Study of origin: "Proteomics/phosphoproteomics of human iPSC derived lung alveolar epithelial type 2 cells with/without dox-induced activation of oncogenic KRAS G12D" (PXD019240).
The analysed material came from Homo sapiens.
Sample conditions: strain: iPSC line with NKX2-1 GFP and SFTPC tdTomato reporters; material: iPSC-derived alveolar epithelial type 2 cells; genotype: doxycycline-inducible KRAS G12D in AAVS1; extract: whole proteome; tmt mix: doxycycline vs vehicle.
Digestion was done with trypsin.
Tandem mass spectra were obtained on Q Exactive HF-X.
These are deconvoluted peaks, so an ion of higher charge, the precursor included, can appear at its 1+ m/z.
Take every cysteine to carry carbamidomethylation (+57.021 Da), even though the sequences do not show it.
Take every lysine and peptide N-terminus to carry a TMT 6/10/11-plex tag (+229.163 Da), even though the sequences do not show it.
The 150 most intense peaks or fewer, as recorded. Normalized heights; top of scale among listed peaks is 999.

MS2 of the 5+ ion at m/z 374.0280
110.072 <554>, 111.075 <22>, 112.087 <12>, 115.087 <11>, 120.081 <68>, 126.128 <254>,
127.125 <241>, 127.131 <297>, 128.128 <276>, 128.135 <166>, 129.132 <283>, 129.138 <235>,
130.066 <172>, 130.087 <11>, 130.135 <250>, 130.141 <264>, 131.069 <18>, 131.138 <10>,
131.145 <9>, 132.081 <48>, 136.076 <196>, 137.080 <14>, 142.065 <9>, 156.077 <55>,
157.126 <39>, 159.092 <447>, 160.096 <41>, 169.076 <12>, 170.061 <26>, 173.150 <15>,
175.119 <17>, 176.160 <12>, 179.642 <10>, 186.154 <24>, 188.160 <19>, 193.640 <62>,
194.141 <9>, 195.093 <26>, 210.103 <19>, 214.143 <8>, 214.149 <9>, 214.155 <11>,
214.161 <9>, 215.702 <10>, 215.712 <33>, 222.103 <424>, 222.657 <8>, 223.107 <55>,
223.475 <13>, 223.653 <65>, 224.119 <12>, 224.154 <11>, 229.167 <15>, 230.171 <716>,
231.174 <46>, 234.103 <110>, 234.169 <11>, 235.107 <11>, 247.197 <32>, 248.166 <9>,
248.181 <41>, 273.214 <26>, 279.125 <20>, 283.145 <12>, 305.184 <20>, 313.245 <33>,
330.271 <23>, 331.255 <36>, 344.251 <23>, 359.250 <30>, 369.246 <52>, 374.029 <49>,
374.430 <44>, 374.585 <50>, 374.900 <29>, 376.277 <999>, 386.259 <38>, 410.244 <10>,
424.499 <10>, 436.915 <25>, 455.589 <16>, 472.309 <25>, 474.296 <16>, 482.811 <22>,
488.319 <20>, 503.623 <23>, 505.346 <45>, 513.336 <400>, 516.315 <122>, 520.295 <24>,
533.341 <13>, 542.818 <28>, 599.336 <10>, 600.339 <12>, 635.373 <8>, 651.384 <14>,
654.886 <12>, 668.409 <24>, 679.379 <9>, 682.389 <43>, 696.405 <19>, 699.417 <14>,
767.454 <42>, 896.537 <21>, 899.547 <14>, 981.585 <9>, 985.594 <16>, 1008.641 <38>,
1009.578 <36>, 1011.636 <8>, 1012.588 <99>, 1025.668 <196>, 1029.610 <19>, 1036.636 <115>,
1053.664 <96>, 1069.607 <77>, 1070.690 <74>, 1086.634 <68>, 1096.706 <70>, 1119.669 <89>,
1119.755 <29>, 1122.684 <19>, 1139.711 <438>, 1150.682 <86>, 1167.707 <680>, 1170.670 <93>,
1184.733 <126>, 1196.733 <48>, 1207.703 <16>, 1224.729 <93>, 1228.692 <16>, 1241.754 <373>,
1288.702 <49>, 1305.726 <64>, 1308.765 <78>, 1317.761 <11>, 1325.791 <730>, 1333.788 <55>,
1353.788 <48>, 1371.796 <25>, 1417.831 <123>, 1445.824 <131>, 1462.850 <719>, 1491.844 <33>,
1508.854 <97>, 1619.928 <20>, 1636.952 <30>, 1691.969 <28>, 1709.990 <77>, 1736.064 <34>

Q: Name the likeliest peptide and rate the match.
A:
#1 RFYKNWHK (confidence 0.99)

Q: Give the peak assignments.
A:
376.277	y1
1325.791	a6
230.171	cleaved tag
1167.707	b5
110.072	Imm-H
159.092	Imm-W
1139.711	a5
513.336	y2
127.131	tag reporter
129.132	tag reporter
128.128	tag reporter
130.141	tag reporter
126.128	tag reporter
130.135	tag reporter
127.125	tag reporter
129.138	tag reporter
1025.668	a4
136.076	Imm-Y
128.135	tag reporter
516.315	b2-NH3
1036.636	b4-NH3
1053.664	b4
1150.682	b5-NH3
120.081	Imm-F
193.640	b1++
1333.788	y6
374.029	precursor^5
1353.788	b6
231.174	cleaved tag isotope
505.346	a2
682.389	y3-NH3
160.096	Imm-W isotope
359.250	y1-NH3
668.409	a3
111.075	Imm-H isotope
696.405	b3
699.417	y3
137.080	Imm-Y isotope
533.341	b2
112.087	Imm-R-NH3
131.138	tag reporter
131.145	tag reporter
679.379	b3-NH3
194.141	b1++ isotope
635.373	int YKN